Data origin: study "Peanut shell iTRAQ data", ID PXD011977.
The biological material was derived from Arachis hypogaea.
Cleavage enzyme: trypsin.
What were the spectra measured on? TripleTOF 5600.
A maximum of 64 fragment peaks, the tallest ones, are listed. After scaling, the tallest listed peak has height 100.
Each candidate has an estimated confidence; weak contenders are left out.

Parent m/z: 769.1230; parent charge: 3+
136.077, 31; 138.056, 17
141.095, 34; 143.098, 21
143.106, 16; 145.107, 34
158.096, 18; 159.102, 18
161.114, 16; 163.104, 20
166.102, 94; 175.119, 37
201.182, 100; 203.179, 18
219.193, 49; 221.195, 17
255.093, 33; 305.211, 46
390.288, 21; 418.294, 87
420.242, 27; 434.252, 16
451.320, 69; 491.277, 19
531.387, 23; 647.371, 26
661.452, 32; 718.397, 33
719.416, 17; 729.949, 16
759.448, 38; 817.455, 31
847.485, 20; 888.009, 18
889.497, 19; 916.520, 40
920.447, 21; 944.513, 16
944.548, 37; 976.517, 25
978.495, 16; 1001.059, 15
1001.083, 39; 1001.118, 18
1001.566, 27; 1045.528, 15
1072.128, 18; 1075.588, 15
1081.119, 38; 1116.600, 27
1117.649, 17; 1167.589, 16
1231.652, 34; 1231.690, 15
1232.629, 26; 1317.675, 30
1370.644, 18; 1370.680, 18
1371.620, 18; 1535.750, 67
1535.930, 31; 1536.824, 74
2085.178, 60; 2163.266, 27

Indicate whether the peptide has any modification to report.
Yes, an iTRAQ 8-plex tag on the N-terminus and an iTRAQ 8-plex tag on K15.

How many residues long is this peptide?
The peptide has 15 residues.

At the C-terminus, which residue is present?
Lysine (K).

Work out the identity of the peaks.
m/z 451.32: y1 +K(itraq8)
m/z 661.45: y3 +PI
m/z 729.95: y10^2+
m/z 888.01: y13^2+ +NSD
m/z 944.55: y14^2+ +I
m/z 418.29: b1 +(itraq8)-I
m/z 531.39: b2 +I
m/z 847.49: b5 +NSD
m/z 976.52: b6 +E
m/z 1075.59: b7 +V
m/z 305.21: cleaved tag

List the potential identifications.
(itraq8)-IINSDEVQSVVRPIK(itraq8) (0.99)